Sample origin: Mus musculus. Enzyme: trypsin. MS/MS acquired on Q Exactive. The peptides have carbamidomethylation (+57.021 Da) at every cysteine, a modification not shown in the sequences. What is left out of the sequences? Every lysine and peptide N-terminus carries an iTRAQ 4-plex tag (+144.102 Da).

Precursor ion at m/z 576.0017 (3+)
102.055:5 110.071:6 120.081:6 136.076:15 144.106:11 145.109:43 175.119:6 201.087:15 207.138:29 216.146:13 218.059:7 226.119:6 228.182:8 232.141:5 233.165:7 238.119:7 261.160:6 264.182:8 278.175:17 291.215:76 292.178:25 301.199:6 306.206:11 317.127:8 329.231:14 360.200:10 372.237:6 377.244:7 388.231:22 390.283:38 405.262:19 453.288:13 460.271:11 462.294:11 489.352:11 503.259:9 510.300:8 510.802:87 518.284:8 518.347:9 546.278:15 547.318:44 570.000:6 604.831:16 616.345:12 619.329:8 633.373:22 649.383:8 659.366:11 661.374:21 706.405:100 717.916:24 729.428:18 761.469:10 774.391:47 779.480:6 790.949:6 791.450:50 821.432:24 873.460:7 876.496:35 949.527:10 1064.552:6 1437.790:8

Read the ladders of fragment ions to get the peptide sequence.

The uncharged mass of the precursor at m/z 576.0017 (3+) is 1724.983 Da.

y series read C-terminus first; origin at water plus a proton (19.018):
y1 291.215: +272.197 = K(+144.10)
y2 390.283: +99.068 = V
y3 489.352: +99.069 = V
y4 649.383: +160.031 = C(+57.02)
y5 706.405: +57.022 = G
y6 821.432: +115.027 = maybe D
Subtracting the last y ion from MH+: 904.56 = a gap of unknown composition

b ions: N-terminus first, starting mass one proton (1.007):
b1 292.178: +291.171 = F with the terminal +144.10
b2 405.262: +113.084 = L/I
b3 518.347: +113.085 = L/I
b4 633.373: +115.026 = D

Joining the ladders at b 633.373 and y 821.432: 272.19 = K(+144.10)

These singly charged ions give only part of the sequence: FLLDK[gap 115.027]GCVVK. L = Leu or Ile.

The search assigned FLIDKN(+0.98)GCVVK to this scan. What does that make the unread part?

N(+0.98) weighs 115.027, for the gap of 115.027.
The whole peptide comes to 1724.986 Da, against 1724.983 measured.

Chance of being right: 99%
Annotated peaks:
291.215	y1
390.283	y2
489.352	y3
649.383	y4
706.405	y5
821.432	y6
547.318	y7²⁺
604.831	y8²⁺
661.374	y9²⁺
717.916	y10²⁺
292.178	b1
405.262	b2
518.347	b3
633.373	b4
453.288	b5²⁺
510.802	b6²⁺
619.329	b8²⁺
264.182	a1
570.000	parent-H2O³⁺
218.059	GC internal
317.127	GCV internal
388.231	DK internal
503.259	DKN(+0.98) internal
616.345	IDKN(+0.98) internal
120.081	Imm-F
145.109	tag ion